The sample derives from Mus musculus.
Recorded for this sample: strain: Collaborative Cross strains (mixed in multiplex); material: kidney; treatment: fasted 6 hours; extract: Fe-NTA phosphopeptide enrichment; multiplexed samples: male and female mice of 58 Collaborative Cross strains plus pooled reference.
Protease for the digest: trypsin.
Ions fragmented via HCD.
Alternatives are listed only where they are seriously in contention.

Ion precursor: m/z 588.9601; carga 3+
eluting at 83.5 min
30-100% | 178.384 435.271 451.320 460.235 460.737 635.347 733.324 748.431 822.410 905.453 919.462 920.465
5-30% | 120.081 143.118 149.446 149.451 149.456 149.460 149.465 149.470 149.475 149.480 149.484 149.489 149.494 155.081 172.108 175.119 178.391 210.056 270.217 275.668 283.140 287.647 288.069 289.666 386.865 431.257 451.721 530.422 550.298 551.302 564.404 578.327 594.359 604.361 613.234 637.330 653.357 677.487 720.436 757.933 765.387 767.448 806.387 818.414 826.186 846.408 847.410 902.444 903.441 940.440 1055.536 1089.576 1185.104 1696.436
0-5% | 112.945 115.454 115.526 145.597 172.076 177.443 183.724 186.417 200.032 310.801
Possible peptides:
1) (+304.21)-GS(+79.97)FGLPGQSDFLR	high
Molecular formula: C70[13C]7H119N18[15N]2O25P; Calculated monoisotopic mass: 1763.8568 Da; Mass error: +0.9 ppm; Share of listed intensity explained: 46%; Protein match: Membrane-associated phosphatidylinositol transfer protein 2 (Pitpnm2, Q6ZPQ6); Protein positions: 1262-1274; Measured neutral mass: 1763.858 Da; Residues whose order the peaks leave open: G1-F3, F11-L12
Peak assignments: 635.347 b4-H3PO4; 822.410 y7; 919.462 y8; 733.324 b4; 435.271 y3; 460.235 y8^2+; 748.431 b5-H3PO4; 637.330 y5; 431.257 b2-H3PO4; 175.119 y1; 120.081 imm. F; 765.387 y6; 578.327 b3-H3PO4; 155.081 internal PG; 818.414 a5; 283.140 internal PGQ; 846.408 b5; 1089.576 y10; 903.441 y8-NH3 isotope; 902.444 y8-NH3; 550.298 y4; 451.721 y8-NH3^2+